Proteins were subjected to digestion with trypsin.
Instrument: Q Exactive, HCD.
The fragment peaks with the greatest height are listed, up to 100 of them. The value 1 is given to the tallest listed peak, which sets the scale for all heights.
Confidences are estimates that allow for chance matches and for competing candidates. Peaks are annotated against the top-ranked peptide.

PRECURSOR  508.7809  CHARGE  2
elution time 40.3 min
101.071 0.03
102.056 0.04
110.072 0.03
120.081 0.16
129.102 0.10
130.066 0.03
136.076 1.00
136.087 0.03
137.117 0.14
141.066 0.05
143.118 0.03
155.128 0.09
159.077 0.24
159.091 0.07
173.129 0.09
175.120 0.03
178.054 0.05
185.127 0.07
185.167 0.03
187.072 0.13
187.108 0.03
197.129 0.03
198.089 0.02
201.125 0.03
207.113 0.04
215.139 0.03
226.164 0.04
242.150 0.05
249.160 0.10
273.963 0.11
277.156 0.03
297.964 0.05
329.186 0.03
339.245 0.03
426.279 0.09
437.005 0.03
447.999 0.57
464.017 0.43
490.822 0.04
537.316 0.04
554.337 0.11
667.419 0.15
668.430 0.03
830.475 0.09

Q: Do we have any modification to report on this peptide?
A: Modified: yes (a heavy SILAC label on K9).

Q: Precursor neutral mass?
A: The m/z less the proton mass (1.00728), all multiplied by 2, is 1015.547 Da.

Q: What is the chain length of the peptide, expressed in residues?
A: The peptide has 9 residues.

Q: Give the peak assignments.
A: 136.076 is imm(Y) | 159.077 is a2 | 667.419 is y6 | 137.117 is y1-H2O | 187.072 is b2 | 554.337 is y5 | 249.160 is int YL-CO | 426.279 is y4 | 173.129 is int SL-CO | 830.475 is y7 | 155.128 is y1 | 185.127 is int LA | 242.150 is int LQ | 537.316 is y5-NH3 | 226.164 is y2 | 201.125 is int SL | 101.071 is imm(Q) | 339.245 is y3 | 277.156 is int YL

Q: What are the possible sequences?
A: DAYLQSLAK(+8.01)
Chance of being right: 0.99
Alternatives: none found

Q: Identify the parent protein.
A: Surfeit locus protein 6 (SURF6, O75683, Homo sapiens), residues 8 to 16.

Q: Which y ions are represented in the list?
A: y1, y2, y3, y4, y5, y6 and y7.

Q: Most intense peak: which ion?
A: The ion observed at m/z 136.076 is imm(Y). It represents the immonium ion of tyrosine.